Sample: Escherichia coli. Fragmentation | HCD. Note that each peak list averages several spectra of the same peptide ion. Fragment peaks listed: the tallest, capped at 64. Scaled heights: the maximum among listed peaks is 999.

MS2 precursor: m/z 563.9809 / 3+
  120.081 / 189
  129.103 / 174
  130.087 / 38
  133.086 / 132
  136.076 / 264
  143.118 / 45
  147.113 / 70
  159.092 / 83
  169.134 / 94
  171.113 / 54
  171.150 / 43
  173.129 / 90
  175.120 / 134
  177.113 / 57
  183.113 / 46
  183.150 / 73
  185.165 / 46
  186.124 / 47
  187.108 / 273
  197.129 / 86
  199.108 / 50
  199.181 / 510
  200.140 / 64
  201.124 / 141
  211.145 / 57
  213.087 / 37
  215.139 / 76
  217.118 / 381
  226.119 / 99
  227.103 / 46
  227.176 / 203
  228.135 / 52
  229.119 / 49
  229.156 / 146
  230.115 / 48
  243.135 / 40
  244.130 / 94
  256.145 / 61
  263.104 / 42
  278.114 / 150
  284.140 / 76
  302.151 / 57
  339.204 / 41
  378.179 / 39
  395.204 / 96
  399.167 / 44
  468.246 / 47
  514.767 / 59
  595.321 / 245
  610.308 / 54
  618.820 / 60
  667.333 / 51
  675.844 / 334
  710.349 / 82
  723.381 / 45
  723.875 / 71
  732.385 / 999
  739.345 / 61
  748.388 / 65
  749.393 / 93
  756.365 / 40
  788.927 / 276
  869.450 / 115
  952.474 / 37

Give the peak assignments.
136.076 immonium Y, 173.129 SL-CO internal, 175.120 y1, 183.113 SL-H2O internal, 199.181 a2, 200.140 LN-CO internal, 201.124 SL internal, 215.139 EL-CO internal, 227.176 b2, 228.135 LN internal, 229.119 LD internal, 243.135 EL internal, 378.179 y3-NH3, 395.204 y3, 595.321 y5, 610.308 y10-NH3++, 618.820 y10++, 667.333 y11-NH3++, 675.844 y11++, 710.349 y6, 723.381 y12-H2O++, 723.875 y12-NH3++, 732.385 y12++, 788.927 y13++, 952.474 y8

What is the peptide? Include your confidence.
LLLNQRELDSLYGR
Estimated confidence: confident

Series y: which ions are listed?
y1, y3, y5, y6, y8, y10, y11, y12 and y13.